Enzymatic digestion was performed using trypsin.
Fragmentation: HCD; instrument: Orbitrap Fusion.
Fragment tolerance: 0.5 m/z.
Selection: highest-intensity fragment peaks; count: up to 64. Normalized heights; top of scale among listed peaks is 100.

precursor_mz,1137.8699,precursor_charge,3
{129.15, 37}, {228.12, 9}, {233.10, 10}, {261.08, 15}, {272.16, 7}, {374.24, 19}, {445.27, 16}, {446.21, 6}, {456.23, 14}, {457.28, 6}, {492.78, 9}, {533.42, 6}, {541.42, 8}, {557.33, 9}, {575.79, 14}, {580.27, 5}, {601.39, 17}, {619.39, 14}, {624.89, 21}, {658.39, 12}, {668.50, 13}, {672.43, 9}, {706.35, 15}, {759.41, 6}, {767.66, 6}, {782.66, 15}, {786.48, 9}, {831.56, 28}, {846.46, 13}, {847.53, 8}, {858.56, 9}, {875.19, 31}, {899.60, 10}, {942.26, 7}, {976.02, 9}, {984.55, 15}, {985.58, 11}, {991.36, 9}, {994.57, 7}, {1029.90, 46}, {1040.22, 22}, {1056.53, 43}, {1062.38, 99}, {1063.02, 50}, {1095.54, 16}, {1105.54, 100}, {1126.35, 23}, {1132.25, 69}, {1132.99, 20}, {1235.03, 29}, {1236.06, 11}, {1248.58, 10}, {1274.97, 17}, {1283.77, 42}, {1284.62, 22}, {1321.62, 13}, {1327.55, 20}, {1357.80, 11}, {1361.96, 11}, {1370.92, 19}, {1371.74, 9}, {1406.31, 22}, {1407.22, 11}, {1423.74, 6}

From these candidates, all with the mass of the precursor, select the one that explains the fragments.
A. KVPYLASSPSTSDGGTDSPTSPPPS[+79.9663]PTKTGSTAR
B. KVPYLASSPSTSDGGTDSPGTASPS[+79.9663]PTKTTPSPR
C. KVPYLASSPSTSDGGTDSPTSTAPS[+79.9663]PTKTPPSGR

Best fit: B
Count of matched b and y ions: 14 for A, 25 for B and 16 for C.

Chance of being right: 95%
Ion assignments:
mz,ion
228.12,b2
272.16,y2
456.23,y4
492.78,y9^2
557.33,y5
601.39,b5
619.39,y12-H3PO4^2
624.89,y11^2
658.39,y6
668.50,y12^2
672.43,b6
759.41,b7
782.66,y16-H3PO4^2 or y15^2
786.48,y7
831.56,y16^2
846.46,b8
847.53,b8+i
875.19,y17^2
984.55,y9
985.58,y9+i
994.57,b21-H2O^2
1029.90,y31^3 or b22-H2O^2
1040.22,y21^2
1062.38,y32^3
1095.54,y33^3
1105.54,precursor-H3PO4^3
1235.03,y25^2
1248.58,y11
1283.77,y26^2
1321.62,y28-H3PO4^2
1327.55,y27^2
1370.92,y28^2
1406.31,y29^2